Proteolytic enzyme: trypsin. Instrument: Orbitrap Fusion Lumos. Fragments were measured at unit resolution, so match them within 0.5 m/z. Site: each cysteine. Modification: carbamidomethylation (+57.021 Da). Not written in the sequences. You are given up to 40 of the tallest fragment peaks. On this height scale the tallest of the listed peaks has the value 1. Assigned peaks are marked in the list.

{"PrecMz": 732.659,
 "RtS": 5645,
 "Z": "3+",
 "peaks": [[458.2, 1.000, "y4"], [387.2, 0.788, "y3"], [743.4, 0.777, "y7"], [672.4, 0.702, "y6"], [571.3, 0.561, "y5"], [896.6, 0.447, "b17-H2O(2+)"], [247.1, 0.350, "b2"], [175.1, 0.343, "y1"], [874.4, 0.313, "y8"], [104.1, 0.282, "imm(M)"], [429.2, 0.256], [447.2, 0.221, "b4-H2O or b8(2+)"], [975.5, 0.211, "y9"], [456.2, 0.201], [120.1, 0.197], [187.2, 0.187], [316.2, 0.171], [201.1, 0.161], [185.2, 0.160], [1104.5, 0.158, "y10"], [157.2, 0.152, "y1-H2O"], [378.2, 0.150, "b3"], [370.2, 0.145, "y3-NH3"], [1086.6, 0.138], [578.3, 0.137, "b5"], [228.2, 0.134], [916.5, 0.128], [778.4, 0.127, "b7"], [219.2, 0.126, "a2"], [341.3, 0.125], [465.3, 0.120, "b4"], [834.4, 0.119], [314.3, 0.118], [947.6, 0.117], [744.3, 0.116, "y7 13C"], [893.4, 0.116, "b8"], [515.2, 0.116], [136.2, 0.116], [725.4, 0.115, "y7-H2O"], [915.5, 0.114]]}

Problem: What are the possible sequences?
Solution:
- MDMSLAEDAQETMATLAPDR: 99%

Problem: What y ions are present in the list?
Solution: y1, y3, y4, y5, y6, y7, y8, y9 and y10.